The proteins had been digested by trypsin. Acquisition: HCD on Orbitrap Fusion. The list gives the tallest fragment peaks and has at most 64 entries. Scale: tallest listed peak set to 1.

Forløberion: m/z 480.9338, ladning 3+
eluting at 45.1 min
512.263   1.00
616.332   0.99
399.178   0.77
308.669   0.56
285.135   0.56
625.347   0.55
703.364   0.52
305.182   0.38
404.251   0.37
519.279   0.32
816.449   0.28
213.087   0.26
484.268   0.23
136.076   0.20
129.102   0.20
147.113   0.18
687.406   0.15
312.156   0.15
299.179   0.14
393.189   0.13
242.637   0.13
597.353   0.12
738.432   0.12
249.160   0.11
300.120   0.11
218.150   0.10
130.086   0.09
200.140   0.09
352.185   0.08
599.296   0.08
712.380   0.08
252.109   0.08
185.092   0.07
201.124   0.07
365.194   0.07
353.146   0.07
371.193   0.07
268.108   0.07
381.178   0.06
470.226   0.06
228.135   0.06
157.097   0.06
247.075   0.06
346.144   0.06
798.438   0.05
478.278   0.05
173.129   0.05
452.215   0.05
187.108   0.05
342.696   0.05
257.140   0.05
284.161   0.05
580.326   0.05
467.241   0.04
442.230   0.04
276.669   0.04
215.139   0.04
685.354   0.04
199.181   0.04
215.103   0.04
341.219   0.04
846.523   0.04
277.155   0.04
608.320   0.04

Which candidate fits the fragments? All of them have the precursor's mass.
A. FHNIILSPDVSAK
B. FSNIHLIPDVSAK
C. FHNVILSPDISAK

Answer: A
In terms of matched b and y ions, the counts are 15 for A, 9 for B and 6 for C.

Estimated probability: 99%
Annotated peaks:
m/z 147.113: y1
m/z 218.150: y2
m/z 305.182: y3
m/z 404.251: y4
m/z 519.279: y5
m/z 616.332: y6
m/z 308.669: y6^2
m/z 703.364: y7
m/z 352.185: y7^2
m/z 816.449: y8
m/z 285.135: b2
m/z 399.178: b3
m/z 512.263: b4
m/z 625.347: b5
m/z 738.432: b6
m/z 129.102: y1-H2O
m/z 130.086: y1-NH3
m/z 200.140: y2-H2O
m/z 201.124: y2-NH3
m/z 685.354: y7-H2O
m/z 798.438: y8-H2O
m/z 608.320: b5-NH3
m/z 257.140: a2
m/z 484.268: a4
m/z 597.353: a5
m/z 157.097: internal-SP-CO
m/z 185.092: internal-SP
m/z 187.108: internal-VS
m/z 213.087: internal-PD
m/z 215.103: internal-DV
m/z 228.135: internal-NI
m/z 252.109: internal-HN
m/z 300.120: internal-SPD
m/z 312.156: internal-PDV
m/z 341.219: internal-NII
m/z 365.194: internal-HNI
m/z 470.226: internal-PDVSA
m/z 478.278: internal-HNII